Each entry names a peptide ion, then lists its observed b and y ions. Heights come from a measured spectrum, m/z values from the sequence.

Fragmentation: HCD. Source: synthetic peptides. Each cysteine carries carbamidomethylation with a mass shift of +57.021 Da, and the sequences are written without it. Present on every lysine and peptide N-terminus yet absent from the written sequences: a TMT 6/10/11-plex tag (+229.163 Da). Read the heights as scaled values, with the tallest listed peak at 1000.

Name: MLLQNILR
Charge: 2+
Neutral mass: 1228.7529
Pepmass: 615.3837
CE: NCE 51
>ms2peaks
175.1190 / 650 y1
288.2030 / 90 y2
361.2107 / 790 b1
401.2871 / 40 y3
474.2948 / 1000 b2
515.3300 / 40 y4
587.3788 / 540 b3
643.3886 / 30 y5
715.4374 / 260 b4
756.4727 / 30 y6
829.4803 / 100 b5
869.5567 / 20 y7

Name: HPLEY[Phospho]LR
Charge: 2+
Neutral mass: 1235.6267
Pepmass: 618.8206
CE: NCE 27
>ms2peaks
175.1190 / 180 y1
288.2030 / 30 y2
353.7079 / 20 b4++
367.2291 / 1000 b1
435.7097 / 20 y6++
475.2227 / 80 b5++
531.2327 / 120 y3
531.7648 / 40 b6++
577.3660 / 40 b3
660.2753 / 30 y4
706.4086 / 110 b4
773.3593 / 20 y5
870.4121 / 950 y6
949.4382 / 30 b5
1062.5222 / 110 b6

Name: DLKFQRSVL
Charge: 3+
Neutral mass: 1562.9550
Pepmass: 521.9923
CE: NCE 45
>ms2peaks
132.1019 / 150 y1
231.1703 / 90 y2
345.1971 / 680 b1
408.2732 / 1000 b3++
458.2812 / 180 b2
474.3035 / 100 y4
481.8074 / 510 b4++
545.8367 / 370 b5++
553.8478 / 210 y7++
602.3621 / 70 y5
610.3898 / 210 y8++
623.8873 / 40 b6++
749.4304 / 90 y6
1090.6661 / 20 b5

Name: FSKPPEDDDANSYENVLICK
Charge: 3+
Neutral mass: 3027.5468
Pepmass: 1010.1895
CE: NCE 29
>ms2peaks
376.2757 / 370 y1
377.2386 / 100 b1
381.7409 / 20 y4++
411.2679 / 200 b3++
464.2707 / 50 b2
536.3064 / 960 y2
572.8420 / 190 b6++
630.3555 / 540 b7++
649.3904 / 720 y3
687.8689 / 510 b8++
745.3824 / 810 b9++
762.4745 / 1000 y4
780.9009 / 230 b10++
821.5286 / 390 b3
837.9224 / 480 b11++
861.5429 / 300 y5
881.4384 / 420 b12++
962.9701 / 190 b13++
975.5859 / 360 y6
1027.4913 / 550 b14++
1084.5128 / 840 b15++
1104.6284 / 280 y7
1134.0470 / 520 b16++
1144.6766 / 40 b6
1190.5891 / 230 b17++
1247.1311 / 80 b18++
1259.7036 / 60 b7
1267.6918 / 170 y8
1326.6650 / 60 y19++
1327.1465 / 60 b19++
1354.7238 / 160 y9
1374.7306 / 40 b8
1468.7667 / 80 y10
1489.7574 / 110 b9
1539.8038 / 140 y11
1560.7946 / 40 b10
1654.8308 / 110 y12
1674.8375 / 60 b11
1761.8695 / 30 b12
1769.8578 / 70 y13

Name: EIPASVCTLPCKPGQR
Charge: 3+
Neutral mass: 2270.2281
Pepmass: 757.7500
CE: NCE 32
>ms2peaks
175.1190 / 289 y1
359.2128 / 557 b1
407.7585 / 21 y5++
457.2518 / 289 y4
472.2969 / 649 b2
536.3002 / 536 y7++
569.3496 / 21 b3
592.8422 / 134 y8++
640.3867 / 155 b4
643.3660 / 72 y9++
723.3813 / 134 y10++
727.4188 / 577 b5
772.9156 / 72 y11++
814.5096 / 41 y5
816.4316 / 93 y12++
826.4872 / 320 b6
851.9501 / 31 y13++
900.4765 / 835 y14++
907.9991 / 144 b12++
957.0186 / 186 y15++
974.5403 / 62 y6
986.5178 / 93 b7
1049.0654 / 196 b15++
1071.5930 / 1000 y7
1087.5656 / 175 b8
1184.6771 / 124 y8
1200.6495 / 93 b9
1285.7249 / 103 y9
1445.7555 / 93 y10

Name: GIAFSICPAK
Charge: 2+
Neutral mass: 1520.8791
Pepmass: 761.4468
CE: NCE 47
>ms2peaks
287.1917 / 1000 b1
376.2757 / 420 y1
400.2757 / 660 b2
447.3128 / 90 y2
471.3128 / 570 b3
544.3656 / 280 y3
618.3813 / 280 b4
704.3962 / 110 y4
705.4133 / 270 b5
817.4803 / 20 y5
818.4974 / 30 b6
904.5123 / 20 y6
978.5280 / 20 b7

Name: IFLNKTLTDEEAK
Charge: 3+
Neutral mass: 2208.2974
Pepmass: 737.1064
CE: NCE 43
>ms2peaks
343.2543 / 1000 b1
376.2757 / 590 y1
447.3128 / 540 y2
490.3227 / 640 b2
537.8574 / 220 b5++
576.3555 / 240 y3
588.3813 / 220 b6++
603.4067 / 270 b3
644.9233 / 80 b7++
695.4471 / 50 b8++
705.3980 / 360 y4
717.4497 / 190 b4
746.9348 / 30 y9++
752.9606 / 220 b9++
803.9562 / 60 y10++
817.4819 / 80 b10++
820.4250 / 150 y5
860.4983 / 50 y11++
882.0032 / 50 b11++
921.4727 / 200 y6
934.0325 / 100 y12++
1034.5568 / 120 y7
1135.6044 / 110 y8